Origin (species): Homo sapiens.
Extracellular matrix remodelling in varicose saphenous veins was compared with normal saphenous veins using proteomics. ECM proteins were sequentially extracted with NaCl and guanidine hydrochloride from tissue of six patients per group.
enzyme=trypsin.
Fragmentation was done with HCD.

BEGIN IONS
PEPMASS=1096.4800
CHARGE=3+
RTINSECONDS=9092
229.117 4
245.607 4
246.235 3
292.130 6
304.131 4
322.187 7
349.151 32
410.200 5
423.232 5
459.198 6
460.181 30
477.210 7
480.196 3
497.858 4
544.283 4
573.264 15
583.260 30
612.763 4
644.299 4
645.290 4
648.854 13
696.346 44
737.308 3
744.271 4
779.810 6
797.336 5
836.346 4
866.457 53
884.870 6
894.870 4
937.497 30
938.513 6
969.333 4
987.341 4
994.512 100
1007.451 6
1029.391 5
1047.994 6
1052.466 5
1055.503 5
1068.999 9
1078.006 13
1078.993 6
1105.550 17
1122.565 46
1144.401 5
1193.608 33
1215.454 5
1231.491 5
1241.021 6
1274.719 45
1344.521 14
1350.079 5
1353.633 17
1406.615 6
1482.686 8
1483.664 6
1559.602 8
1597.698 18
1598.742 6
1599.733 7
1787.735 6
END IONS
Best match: QGYQLAEDGHTC(cam)TDIDEC(cam)AQGAGILC(cam)TFR as its M+1 isotope
P(correct): 0.90
PTMs: carbamidomethylation on C12, carbamidomethylation on C18 and carbamidomethylation on C26; Chemical formula: C135H208N40O50S3; Share of listed intensity explained: 68%; Backbone bonds with an ion: 14 of 28
Assigned peaks: int(DI) 229.117, int(YQ) 292.130, y2 322.187, b3 349.151, y3 423.232, b4-H2O 459.198, b4-NH3 460.181, b4 477.210, b5-NH3 573.264, y4 583.260, b6-NH3 644.299, y5 696.346, b14-H2O 2+ 779.810, b15-H2O 2+ 836.346, y7 866.457, y8 937.497, y9 994.512, y10-NH3 1105.550, y10 1122.565, y11 1193.608, y12 1353.633, y13 1482.686, b14-NH3 1559.602, y14 1597.698, b16-NH3 1787.735